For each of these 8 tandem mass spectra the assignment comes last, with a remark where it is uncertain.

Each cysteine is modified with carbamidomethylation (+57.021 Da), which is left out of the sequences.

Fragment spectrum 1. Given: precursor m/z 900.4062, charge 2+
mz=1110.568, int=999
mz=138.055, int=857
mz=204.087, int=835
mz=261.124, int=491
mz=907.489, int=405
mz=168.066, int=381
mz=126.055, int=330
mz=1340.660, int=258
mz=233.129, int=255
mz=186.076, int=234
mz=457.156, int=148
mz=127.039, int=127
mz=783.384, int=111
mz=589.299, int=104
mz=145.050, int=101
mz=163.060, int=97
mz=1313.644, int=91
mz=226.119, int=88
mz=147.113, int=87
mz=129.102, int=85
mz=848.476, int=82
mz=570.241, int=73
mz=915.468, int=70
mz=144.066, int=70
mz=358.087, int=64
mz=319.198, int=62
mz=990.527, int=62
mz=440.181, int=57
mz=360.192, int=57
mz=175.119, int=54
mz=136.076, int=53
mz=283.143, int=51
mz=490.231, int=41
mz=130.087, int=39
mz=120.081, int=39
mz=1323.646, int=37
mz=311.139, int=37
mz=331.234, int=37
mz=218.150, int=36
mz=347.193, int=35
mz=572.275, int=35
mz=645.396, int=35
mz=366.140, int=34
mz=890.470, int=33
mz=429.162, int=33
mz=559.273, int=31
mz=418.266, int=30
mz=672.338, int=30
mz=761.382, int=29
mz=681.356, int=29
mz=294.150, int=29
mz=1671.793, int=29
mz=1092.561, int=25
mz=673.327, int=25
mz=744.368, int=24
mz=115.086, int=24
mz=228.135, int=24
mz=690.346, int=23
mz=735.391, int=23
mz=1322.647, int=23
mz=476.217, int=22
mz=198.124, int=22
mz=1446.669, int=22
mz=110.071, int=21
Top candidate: FDIN(+892.32)VTAK (90%)
Mods: an N-glycan of composition HexNAc2Hex3 on N4
Theoretical neutral mass: 1798.7983 Da
Precursor mass error: -0.3 ppm
Neutral mass: 1798.798 Da
Order taken from the database: F1-D2, I3-N4
Assigned peaks: 1110.568 (Y1) | 138.055 (HexNAc fragment) | 204.087 (HexNAc) | 907.489 (Y0) | 168.066 (HexNAc-2H2O) | 186.076 (HexNAc-H2O) | 589.299 (b5) | 1313.644 (Y2) | 147.113 (y1) | 129.102 (y1-H2O) | 144.066 (HexNAc fragment) | 319.198 (y3) | 490.231 (b4) | 130.087 (y1-NH3) | 120.081 (immonium F) | 218.150 (y2) | 572.275 (b5-NH3) | 645.396 (y6) | 366.140 (HexHexNAc) | 418.266 (y4) | 672.338 (b6-H2O) | 761.382 (b7) | 228.135 (internal IN) | 690.346 (b6)

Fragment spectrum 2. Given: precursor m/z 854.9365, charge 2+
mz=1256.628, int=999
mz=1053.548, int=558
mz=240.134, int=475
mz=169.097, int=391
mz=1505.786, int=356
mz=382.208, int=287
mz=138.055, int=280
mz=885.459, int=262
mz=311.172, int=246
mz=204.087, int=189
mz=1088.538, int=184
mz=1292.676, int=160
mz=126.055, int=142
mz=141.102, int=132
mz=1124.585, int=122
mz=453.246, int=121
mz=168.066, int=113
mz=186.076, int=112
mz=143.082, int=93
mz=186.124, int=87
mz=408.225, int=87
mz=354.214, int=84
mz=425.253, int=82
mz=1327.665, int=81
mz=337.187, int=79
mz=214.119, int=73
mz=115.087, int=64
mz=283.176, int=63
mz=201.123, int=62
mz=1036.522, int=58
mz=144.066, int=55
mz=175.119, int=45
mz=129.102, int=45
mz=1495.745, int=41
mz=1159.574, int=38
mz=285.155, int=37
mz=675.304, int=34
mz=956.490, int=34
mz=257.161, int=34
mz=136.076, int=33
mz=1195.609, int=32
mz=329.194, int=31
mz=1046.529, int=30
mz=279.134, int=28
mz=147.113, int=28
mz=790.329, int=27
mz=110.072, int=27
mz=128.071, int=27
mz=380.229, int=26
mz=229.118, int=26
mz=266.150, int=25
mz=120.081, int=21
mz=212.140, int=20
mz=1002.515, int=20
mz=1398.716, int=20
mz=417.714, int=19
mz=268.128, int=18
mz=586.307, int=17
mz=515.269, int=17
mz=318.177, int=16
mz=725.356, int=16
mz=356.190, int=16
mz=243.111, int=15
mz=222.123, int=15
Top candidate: AAAPAAPAPTTAWGPR with O-linked sugar of composition HexNAc1 (+203.079 Da); the site is not settled (90%)
Neutral mass: 1707.858 Da
Assigned peaks: 1053.548 (y10) | 240.134 (internal AAP) | 169.097 (internal AP) | 1505.786 (Y0) | 382.208 (b5) | 138.055 (HexNAc fragment) | 885.459 (y8) | 311.172 (b4) | 204.087 (HexNAc) | 1292.676 (y13) | 141.102 (internal AP-CO) | 1124.585 (y11) | 453.246 (b6) | 168.066 (HexNAc-2H2O) | 186.076 (HexNAc-H2O) | 143.082 (b2) | 186.124 (a3) | 408.225 (internal PAAPA) | 354.214 (a5) | 425.253 (a6) | 337.187 (internal PAAP) | 214.119 (b3) | 115.087 (a2) | 283.176 (a4) | 1036.522 (y10-NH3) | 144.066 (HexNAc fragment) | 175.119 (y1) | 956.490 (y9) | 329.194 (y3) | 266.150 (internal PAP) | 586.307 (y5) | 515.269 (y4)

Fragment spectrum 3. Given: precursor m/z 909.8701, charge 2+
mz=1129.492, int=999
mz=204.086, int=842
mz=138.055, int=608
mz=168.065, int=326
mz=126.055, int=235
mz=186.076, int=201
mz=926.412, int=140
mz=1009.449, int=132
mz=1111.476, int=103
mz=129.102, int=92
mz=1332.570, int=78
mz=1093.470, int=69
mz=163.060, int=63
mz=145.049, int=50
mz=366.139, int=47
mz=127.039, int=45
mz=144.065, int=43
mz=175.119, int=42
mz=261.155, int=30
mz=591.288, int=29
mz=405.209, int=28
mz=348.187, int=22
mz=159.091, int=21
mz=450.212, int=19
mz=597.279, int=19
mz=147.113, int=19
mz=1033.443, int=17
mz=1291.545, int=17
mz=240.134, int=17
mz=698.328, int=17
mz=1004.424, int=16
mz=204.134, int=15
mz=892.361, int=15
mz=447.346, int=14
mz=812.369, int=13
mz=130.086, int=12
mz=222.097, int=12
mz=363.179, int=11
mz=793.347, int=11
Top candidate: N(+892.32)NTFSGMR (90%)
Mods: an N-glycan of composition HexNAc2Hex3 on N1
Theoretical neutral mass: 1817.7248 Da
Precursor mass error: +0.5 ppm
Neutral mass: 1817.726 Da
Order taken from the database: G6-M7
Assigned peaks: 1129.492 (Y1) | 204.086 (HexNAc) | 138.055 (HexNAc fragment) | 168.065 (HexNAc-2H2O) | 186.076 (HexNAc-H2O) | 926.412 (Y0) | 1332.570 (Y2) | 366.139 (HexHexNAc) | 144.065 (HexNAc fragment) | 175.119 (y1) | 450.212 (y4) | 597.279 (y5) | 698.328 (y6) | 812.369 (y7) | 363.179 (y3)

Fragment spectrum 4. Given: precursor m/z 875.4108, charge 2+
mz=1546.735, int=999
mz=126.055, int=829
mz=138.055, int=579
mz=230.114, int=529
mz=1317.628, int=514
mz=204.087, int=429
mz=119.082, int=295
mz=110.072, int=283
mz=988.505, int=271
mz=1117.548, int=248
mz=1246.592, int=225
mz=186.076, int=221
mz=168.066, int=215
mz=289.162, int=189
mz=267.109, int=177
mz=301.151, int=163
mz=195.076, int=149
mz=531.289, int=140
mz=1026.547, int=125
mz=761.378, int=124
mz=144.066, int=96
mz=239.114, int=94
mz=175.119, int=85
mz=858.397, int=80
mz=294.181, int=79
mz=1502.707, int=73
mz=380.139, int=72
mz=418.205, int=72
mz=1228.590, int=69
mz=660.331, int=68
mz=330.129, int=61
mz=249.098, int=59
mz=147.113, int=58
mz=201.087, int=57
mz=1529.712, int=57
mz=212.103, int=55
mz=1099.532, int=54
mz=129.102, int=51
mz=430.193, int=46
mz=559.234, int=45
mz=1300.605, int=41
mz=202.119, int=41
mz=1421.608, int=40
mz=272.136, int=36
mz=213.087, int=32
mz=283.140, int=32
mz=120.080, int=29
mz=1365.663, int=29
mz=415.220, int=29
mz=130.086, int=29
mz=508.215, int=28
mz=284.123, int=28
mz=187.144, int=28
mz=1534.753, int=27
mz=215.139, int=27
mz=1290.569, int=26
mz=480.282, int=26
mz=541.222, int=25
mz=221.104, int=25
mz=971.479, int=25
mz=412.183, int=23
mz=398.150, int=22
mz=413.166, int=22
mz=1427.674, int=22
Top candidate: TQAEEINTELENR and O-linked sugar of composition HexNAc1 (+203.079 Da), position not fixed by the fragments (90%)
Neutral mass: 1748.807 Da
Assigned peaks: 1546.735 (Y0) | 138.055 (HexNAc fragment) | 230.114 (b2) | 1317.628 (y11) | 204.087 (HexNAc) | 988.505 (y8) | 1117.548 (y9) | 1246.592 (y10) | 186.076 (HexNAc-H2O) | 168.066 (HexNAc-2H2O) | 289.162 (y2) | 301.151 (b3) | 531.289 (y4) | 761.378 (y6) | 144.066 (HexNAc fragment) | 175.119 (y1) | 858.397 (y7-NH3) | 418.205 (y3) | 1228.590 (y10-H2O) | 660.331 (y5) | 330.129 (internal AEE) | 201.087 (internal AE) | 212.103 (b2-H2O) | 1099.532 (y9-H2O) | 430.193 (b4) | 559.234 (b5) | 1300.605 (y11-NH3) | 202.119 (a2) | 272.136 (y2-NH3) | 213.087 (b2-NH3) | 283.140 (b3-H2O) | 284.123 (b3-NH3) | 541.222 (b5-H2O) | 971.479 (y8-NH3) | 412.183 (b4-H2O) | 413.166 (b4-NH3) | 1427.674 (y12-H2O)

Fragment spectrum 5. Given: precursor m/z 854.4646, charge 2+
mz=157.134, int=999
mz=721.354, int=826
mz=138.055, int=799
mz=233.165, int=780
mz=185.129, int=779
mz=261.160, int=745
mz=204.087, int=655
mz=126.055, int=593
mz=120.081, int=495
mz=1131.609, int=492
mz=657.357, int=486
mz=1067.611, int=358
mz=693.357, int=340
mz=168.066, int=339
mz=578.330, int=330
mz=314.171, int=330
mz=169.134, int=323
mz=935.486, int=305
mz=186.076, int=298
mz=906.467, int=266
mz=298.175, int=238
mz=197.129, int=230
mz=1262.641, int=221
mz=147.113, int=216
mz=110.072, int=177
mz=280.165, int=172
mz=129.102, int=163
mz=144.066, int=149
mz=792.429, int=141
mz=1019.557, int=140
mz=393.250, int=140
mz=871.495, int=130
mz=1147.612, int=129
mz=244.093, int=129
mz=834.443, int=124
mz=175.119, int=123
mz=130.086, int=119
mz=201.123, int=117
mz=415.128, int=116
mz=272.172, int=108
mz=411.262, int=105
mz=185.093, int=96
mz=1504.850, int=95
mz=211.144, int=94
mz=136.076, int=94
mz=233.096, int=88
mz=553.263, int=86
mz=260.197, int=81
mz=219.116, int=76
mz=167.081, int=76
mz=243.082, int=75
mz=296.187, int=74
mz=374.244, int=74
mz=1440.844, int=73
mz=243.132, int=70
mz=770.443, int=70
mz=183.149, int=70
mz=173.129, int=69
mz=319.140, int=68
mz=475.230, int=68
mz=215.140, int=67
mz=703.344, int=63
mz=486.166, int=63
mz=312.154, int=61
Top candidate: FILPVTLPATM(+15.99)ASK with O-linked sugar of composition HexNAc1 (+203.079 Da); the site is not settled (90%)
Neutral mass: 1706.915 Da
Assigned peaks: 721.354 (y7) | 138.055 (HexNAc fragment) | 233.165 (a2) | 261.160 (b2) | 204.087 (HexNAc) | 120.081 (immonium F) | 1131.609 (y11) | 657.357 (y7-CH4SO) | 1067.611 (y11-CH4SO) | 168.066 (HexNAc-2H2O) | 169.134 (internal PV-CO) | 935.486 (y9) | 186.076 (HexNAc-H2O) | 298.175 (internal PVT) | 197.129 (internal PV) | 147.113 (y1) | 280.165 (internal PVT-H2O) | 129.102 (y1-H2O) | 144.066 (HexNAc fragment) | 834.443 (y8) | 130.086 (y1-NH3) | 201.123 (internal VT) | 411.262 (internal LPVT) | 1504.850 (Y0) | 211.144 (internal LP) | 553.263 (y5) | 374.244 (b3) | 770.443 (y8-CH4SO) | 183.149 (internal LP-CO) | 173.129 (internal VT-CO) | 215.140 (internal TL) | 703.344 (y7-H2O)

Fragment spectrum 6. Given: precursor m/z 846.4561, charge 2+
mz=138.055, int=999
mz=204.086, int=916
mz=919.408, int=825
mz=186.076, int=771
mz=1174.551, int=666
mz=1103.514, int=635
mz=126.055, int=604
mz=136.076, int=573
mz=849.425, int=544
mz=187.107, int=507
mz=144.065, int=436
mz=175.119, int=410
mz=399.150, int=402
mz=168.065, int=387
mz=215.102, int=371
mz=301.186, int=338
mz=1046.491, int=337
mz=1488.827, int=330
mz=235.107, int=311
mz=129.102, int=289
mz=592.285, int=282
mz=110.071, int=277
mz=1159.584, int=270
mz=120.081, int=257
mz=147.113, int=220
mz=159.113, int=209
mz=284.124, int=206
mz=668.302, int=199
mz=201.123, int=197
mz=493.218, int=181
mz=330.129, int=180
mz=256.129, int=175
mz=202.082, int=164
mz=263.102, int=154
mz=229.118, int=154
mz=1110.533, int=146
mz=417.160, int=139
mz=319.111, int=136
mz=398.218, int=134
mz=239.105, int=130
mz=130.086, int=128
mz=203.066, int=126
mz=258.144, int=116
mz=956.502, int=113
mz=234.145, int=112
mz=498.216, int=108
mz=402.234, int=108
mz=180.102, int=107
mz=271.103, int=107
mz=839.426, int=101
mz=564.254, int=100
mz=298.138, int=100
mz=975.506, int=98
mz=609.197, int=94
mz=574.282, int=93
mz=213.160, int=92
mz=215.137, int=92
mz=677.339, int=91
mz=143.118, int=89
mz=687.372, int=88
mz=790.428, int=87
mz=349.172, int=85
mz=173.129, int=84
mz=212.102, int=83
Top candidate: no reliable match
Neutral mass: 1690.898 Da

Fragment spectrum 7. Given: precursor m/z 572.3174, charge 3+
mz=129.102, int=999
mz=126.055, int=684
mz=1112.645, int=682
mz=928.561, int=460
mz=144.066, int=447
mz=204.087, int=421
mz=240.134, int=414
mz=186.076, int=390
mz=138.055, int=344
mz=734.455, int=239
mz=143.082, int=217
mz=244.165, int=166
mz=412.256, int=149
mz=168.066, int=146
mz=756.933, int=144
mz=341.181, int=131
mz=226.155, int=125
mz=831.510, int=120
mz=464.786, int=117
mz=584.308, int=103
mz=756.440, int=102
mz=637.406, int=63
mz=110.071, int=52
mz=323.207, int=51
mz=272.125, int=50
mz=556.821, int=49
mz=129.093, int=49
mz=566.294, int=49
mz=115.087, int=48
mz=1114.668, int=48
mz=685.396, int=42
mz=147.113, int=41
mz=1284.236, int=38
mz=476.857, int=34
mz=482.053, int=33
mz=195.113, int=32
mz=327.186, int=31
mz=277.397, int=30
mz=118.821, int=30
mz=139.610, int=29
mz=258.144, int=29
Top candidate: AAEKPS(+203.08)PPPPKPAPK (90%)
Mods: O-linked sugar of composition HexNAc1 on S6
Theoretical neutral mass: 1713.9301 Da
Precursor mass error: +0.1 ppm
Neutral mass: 1713.930 Da
Order taken from the database: P5-S6, P10-K11, P12-A13
Assigned peaks: 129.102 (y1-H2O) | 1112.645 (y11) | 928.561 (y9) | 144.066 (HexNAc fragment) | 204.087 (HexNAc) | 240.134 (b5-H2O++) | 186.076 (HexNAc-H2O) | 138.055 (HexNAc fragment) | 734.455 (y7) | 143.082 (b2) | 244.165 (y2) | 412.256 (y4) | 168.066 (HexNAc-2H2O) | 341.181 (b7++) | 226.155 (y2-H2O) | 831.510 (y8) | 464.786 (y9++) | 584.308 (b6) | 756.440 (Y0++) | 637.406 (y6) | 323.207 (internal PPK) | 272.125 (b3) | 556.821 (y11++) | 566.294 (b6-H2O) | 115.087 (a2) | 685.396 (y13++) | 147.113 (y1) | 195.113 (internal PP) | 258.144 (internal EK)

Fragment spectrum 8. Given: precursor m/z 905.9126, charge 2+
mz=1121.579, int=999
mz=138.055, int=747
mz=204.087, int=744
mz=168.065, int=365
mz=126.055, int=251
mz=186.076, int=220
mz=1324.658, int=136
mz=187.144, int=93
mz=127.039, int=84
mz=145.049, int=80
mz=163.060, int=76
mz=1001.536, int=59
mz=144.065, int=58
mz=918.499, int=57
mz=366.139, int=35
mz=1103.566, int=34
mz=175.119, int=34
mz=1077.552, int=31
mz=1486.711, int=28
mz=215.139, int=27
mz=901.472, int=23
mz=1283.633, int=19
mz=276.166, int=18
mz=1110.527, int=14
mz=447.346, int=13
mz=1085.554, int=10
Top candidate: TISQN(+892.32)VTR (90%)
Mods: an N-glycan of composition HexNAc2Hex3 on N5
Theoretical neutral mass: 1809.8103 Da
Precursor mass error: +0.2 ppm
Neutral mass: 1809.811 Da
Order taken from the database: T1-I2, S3-V6
Assigned peaks: 1121.579 (Y1) | 138.055 (HexNAc fragment) | 204.087 (HexNAc) | 168.065 (HexNAc-2H2O) | 186.076 (HexNAc-H2O) | 1324.658 (Y2) | 187.144 (a2) | 144.065 (HexNAc fragment) | 918.499 (Y0) | 366.139 (HexHexNAc) | 175.119 (y1) | 1486.711 (Y3) | 215.139 (b2) | 276.166 (y2)

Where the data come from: The study covers Spodoptera frugiperda and Trichoplusia ni. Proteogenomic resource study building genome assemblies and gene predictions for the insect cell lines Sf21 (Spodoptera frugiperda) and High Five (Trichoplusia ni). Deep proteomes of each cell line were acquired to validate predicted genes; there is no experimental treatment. Digestion was done with trypsin. The software merged each recognised isotope cluster into one peak at charge 1.